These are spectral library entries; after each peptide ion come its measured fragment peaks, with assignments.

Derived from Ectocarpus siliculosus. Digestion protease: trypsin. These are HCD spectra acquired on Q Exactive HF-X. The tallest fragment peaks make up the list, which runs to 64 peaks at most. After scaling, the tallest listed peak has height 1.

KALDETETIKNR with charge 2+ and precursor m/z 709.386
101.108 = 0.088 "a1+"
120.082 = 0.063
129.103 = 1.000
131.082 = 0.168
157.134 = 0.109 "AL-CO internal"
159.077 = 0.191
175.119 = 0.287 "y1+"
182.130 = 0.068 "b2-H2O+"
183.114 = 0.095 "b2-NH3+"
185.129 = 0.108 "AL internal"
197.166 = 0.136
200.140 = 0.169 "b2+"
210.025 = 0.159
216.345 = 0.104
230.078 = 0.298
245.079 = 0.097 "DE internal"
256.095 = 0.093
276.172 = 0.121
289.163 = 0.119 "y2+"
295.215 = 0.112 "b3-H2O+"
302.275 = 0.083
313.223 = 0.201 "b3+"
377.149 = 0.086
391.181 = 0.097
417.258 = 0.181 "y3+"
428.251 = 0.293 "b4+"
468.731 = 0.075
495.765 = 0.086 "y8++"
504.253 = 0.095
530.344 = 0.077 "y4+"
553.281 = 0.090 "y9++"
557.296 = 0.092 "b5+"
577.769 = 0.067
591.771 = 0.070
609.822 = 0.530 "y10++"
617.279 = 0.410
631.388 = 0.284 "y5+"
633.259 = 0.173
641.247 = 0.069
642.275 = 0.092
645.340 = 0.400 "y11++"
649.278 = 0.753
665.263 = 0.244
676.812 = 0.066
691.876 = 0.082
700.381 = 0.365 "parent-H2O++"
700.877 = 0.631 "parent-NH3++"
729.323 = 0.085
760.436 = 0.179 "y6+"
793.318 = 0.221
825.292 = 0.066
834.352 = 0.090
846.352 = 0.076
857.418 = 0.065
861.478 = 0.383 "y7+"
898.339 = 0.170
910.347 = 0.118
921.428 = 0.074
936.454 = 0.117
990.523 = 0.449 "y8+"
1001.506 = 0.068 "b9+"
1105.550 = 0.554 "y9+"
1218.638 = 0.477 "y10+"
1289.667 = 0.369 "y11+"
Est. probability: 0.99

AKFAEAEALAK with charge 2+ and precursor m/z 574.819
84.045 = 0.026 "imm E-H2O"
84.081 = 0.148 "imm K-NH3"
86.097 = 0.129 "imm L/I"
102.056 = 0.037 "imm E"
110.072 = 0.053
120.081 = 0.062 "imm F"
129.103 = 1.000 "y1-H2O+"
130.087 = 0.051 "y1-NH3+"
131.082 = 0.018
133.043 = 0.056
136.076 = 0.043
147.113 = 0.121 "y1+"
155.118 = 0.032
159.077 = 0.043
171.150 = 0.020
175.120 = 0.056
183.113 = 0.040 "b2-NH3+"
185.056 = 0.017
185.165 = 0.066
187.072 = 0.021
200.140 = 0.252 "b2+"
201.088 = 0.033
201.124 = 0.021 "y2-NH3+"
210.027 = 0.022
213.161 = 0.020
215.512 = 0.024
218.150 = 0.061 "y2+"
219.114 = 0.023
230.061 = 0.017
231.150 = 0.018
234.145 = 0.035
242.187 = 0.018
244.165 = 0.051
272.125 = 0.028 "AEA internal"
304.166 = 0.044
321.177 = 0.054
329.198 = 0.044 "b3-H2O+"
331.233 = 0.034 "y3+"
347.208 = 0.078 "b3+"
348.158 = 0.017 "FAE internal"
375.202 = 0.027
401.172 = 0.024
402.273 = 0.058 "y4+"
418.249 = 0.019 "b4+"
472.210 = 0.016
489.757 = 0.020
531.316 = 0.021 "y5+"
539.299 = 0.080 "y10++"
549.294 = 0.020
557.301 = 0.023
585.287 = 0.030
602.352 = 0.051 "y6+"
619.268 = 0.038
625.308 = 0.043
625.819 = 0.019
657.313 = 0.025
675.356 = 0.017
731.392 = 0.074 "y7+"
732.378 = 0.038
802.430 = 0.153 "y8+"
817.372 = 0.029
818.422 = 0.017
849.359 = 0.017
949.501 = 0.277 "y9+"
Est. probability: 0.99

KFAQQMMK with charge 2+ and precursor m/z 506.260
70.066 = 0.036
72.082 = 0.075
84.082 = 0.638 "imm K-NH3"
86.097 = 0.039
101.071 = 0.034 "imm Q"
101.108 = 0.047 "a1+"
102.055 = 0.025
103.022 = 0.027
104.053 = 0.100 "imm M"
110.072 = 0.023
120.081 = 0.097 "imm F"
129.066 = 0.027
129.103 = 1.000 "y1-H2O+"
130.087 = 0.207 "y1-NH3+"
131.082 = 0.083
136.076 = 0.297
147.113 = 0.380 "y1+"
149.045 = 0.030
159.077 = 0.034
175.120 = 0.036
200.104 = 0.028
207.113 = 0.364
207.134 = 0.030
210.026 = 0.034
231.149 = 0.071
235.109 = 0.034
246.182 = 0.053
257.126 = 0.021
258.109 = 0.027
258.158 = 0.027 "b2-H2O+"
278.154 = 0.064 "y2+"
292.164 = 0.046
300.062 = 0.041
301.061 = 0.030
302.284 = 0.042
328.162 = 0.064 "AQQ internal"
330.184 = 0.022 "b3-NH3+"
349.008 = 0.041
354.178 = 0.057
370.193 = 0.030
381.214 = 0.052
388.154 = 0.024
389.725 = 0.192
393.251 = 0.042
401.982 = 0.024
405.180 = 0.033
409.194 = 0.045 "y3+"
418.037 = 0.033
471.259 = 0.133
491.259 = 0.021
497.744 = 0.070 "parent-NH3++"
522.293 = 0.047
533.277 = 0.023
537.258 = 0.030 "y4+"
603.326 = 0.031 "b5+"
632.338 = 0.067
633.326 = 0.053
650.353 = 0.119
734.365 = 0.024 "b6+"
736.350 = 0.172 "y6+"
767.367 = 0.022
778.449 = 0.208
883.418 = 0.131 "y7+"
941.504 = 0.028
Est. probability: 0.99